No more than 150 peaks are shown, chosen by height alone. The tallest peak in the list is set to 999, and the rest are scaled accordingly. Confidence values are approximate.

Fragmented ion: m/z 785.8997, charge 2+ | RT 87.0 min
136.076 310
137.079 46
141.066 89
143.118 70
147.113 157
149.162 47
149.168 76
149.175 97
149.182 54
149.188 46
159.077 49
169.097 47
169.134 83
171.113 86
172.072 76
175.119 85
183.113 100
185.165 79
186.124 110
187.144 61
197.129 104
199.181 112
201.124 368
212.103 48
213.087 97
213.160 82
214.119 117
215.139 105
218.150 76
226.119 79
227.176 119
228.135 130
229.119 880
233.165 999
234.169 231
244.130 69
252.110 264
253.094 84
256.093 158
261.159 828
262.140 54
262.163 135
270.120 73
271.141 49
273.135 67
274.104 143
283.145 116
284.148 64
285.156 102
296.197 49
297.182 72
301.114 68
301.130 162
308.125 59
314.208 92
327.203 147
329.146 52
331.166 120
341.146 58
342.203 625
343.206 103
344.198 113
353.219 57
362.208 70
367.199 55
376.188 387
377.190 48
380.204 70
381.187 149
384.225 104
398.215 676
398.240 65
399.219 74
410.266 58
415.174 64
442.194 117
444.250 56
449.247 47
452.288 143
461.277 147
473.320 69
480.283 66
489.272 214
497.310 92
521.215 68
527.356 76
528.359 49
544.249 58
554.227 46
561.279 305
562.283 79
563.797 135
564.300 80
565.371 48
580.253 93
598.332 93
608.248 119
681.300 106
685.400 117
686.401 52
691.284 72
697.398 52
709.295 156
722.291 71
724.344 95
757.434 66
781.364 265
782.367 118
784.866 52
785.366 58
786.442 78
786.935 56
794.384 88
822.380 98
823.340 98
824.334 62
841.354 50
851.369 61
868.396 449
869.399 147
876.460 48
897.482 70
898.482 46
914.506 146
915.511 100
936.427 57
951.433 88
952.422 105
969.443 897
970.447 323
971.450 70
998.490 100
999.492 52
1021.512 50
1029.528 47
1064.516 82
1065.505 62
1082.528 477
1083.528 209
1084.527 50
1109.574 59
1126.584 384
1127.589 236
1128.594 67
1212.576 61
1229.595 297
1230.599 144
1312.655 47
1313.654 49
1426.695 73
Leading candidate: IDIFLTSGYYHNK (99%)
Elemental formula: C74H107N17O21; Theoretical neutral mass: 1569.7827 Da; Mass error: +1.3 ppm; Bond coverage: 11 of 12; From protein: TonB-dependent receptor plug domain protein (HMPREF0397_0113, D5RA78); Residues: 287-299; Species: Fusobacterium nucleatum; Precursor neutral mass: 1569.785 Da; Stretches of unproven order: I1-D2
Fragment assignments: 136.08: imm. Y | 137.08: imm. Y M+1 | 147.11: y1 | 187.14: internal LT-CO | 197.13: internal LT-H2O | 201.12: a2 | 215.14: internal LT | 229.12: b2 | 244.13: y2-NH3 | 252.11: internal HN | 261.16: y2 | 262.16: y2 M+1 | 273.14: internal YH-CO | 301.13: internal YH | 308.13: internal SGY | 314.21: a3 | 342.20: b3 | 343.21: b3 M+1 | 344.20: internal FLT-H2O | 362.21: internal FLT | 376.19: internal DIF | 377.19: internal DIF M+1 | 380.20: y3-H2O | 381.19: y3-NH3 | 398.22: y3 | 399.22: y3 M+1 | 415.17: internal YHN | 461.28: a4 | 489.27: b4 | 521.22: internal GYYH | 544.25: y4-NH3 | 561.28: y4 | 562.28: y4 M+1 | 724.34: y5 | 781.36: y6 | 782.37: y6 M+1 | 851.37: y7-NH3 | 868.40: y7 | 869.40: y7 M+1 | 951.43: y8-H2O | 952.42: y8-NH3 | 969.44: y8 | 970.45: y8 M+1 | 971.45: y8 M+2 | 1064.52: y9-H2O | 1065.51: y9-NH3 | 1082.53: y9 | 1083.53: y9 M+1 | 1084.53: y9 M+2 | 1212.58: y10-NH3 | 1229.60: y10 | 1230.60: y10 M+1

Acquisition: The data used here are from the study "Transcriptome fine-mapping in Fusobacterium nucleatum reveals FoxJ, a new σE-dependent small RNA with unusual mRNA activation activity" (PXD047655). Material from Fusobacterium nucleatum subsp. nucleatum ATCC 23726 was analysed. Sample conditions: strain: ATCC 23726; material: cells; genome: NZ_CP028109.1. Protease: trypsin. Instrument and fragmentation method: Orbitrap Fusion, HCD.